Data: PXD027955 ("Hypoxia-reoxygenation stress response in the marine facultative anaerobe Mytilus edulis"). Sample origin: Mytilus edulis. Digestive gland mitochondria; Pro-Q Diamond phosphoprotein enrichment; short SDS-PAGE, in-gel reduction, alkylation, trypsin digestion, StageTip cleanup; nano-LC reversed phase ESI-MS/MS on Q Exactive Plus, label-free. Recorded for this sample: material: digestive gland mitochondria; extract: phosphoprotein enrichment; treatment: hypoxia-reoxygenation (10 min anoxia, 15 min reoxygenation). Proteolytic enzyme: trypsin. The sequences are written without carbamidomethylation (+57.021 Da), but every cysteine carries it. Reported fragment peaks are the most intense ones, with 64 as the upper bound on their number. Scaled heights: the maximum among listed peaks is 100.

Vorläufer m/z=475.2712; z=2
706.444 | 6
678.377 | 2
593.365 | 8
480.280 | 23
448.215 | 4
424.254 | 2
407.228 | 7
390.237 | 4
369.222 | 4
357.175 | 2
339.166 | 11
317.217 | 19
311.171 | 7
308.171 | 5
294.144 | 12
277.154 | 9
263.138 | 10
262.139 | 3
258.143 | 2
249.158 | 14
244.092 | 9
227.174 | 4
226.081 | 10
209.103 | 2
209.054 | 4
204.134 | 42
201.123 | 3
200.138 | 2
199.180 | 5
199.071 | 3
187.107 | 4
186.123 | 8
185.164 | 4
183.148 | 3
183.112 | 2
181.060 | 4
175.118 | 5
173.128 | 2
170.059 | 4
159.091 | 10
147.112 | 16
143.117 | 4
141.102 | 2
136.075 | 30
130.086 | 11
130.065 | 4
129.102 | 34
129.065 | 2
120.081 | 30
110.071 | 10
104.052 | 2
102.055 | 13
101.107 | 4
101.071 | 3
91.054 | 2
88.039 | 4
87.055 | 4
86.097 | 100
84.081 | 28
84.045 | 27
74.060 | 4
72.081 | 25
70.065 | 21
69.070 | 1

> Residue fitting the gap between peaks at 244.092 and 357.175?
The spacing of 113.083 matches leucine or isoleucine (L/I), whose residue mass is 113.084.

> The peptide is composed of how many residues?
Length: 8 residues.

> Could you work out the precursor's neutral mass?
Evaluating 2 × (m/z − 1.00728) gives 948.528 Da.

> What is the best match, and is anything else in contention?
ENLLYIGK
Confidence: almost certain, 99%
Lower-ranked matches: none

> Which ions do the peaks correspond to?
86.097 immonium L/I | 204.134 y(2) | 129.102 y(1)-H2O | 136.075 immonium Y | 84.081 immonium K-NH3 | 84.045 immonium E-H2O | 480.280 y(4) | 317.217 y(3) | 147.112 y(1) | 249.158 int(LY-CO) | 102.055 a(1) | 339.166 b(3)-H2O | 130.086 y(1)-NH3 | 226.081 b(2)-H2O | 277.154 int(LY) | 244.092 b(2) | 593.365 y(5) | 186.123 y(2)-H2O | 706.444 y(6) | 199.180 int(LL-CO) | 390.237 int(LLY) | 87.055 immonium N | 187.107 y(2)-NH3 | 101.107 immonium K | 227.174 int(LL) | 357.175 b(3)

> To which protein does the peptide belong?
RMDN3 (MEDL_47983, A0A8S3TVW5), residues 294 to 301.

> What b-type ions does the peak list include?
b2 and b3.

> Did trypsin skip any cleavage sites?
There are none.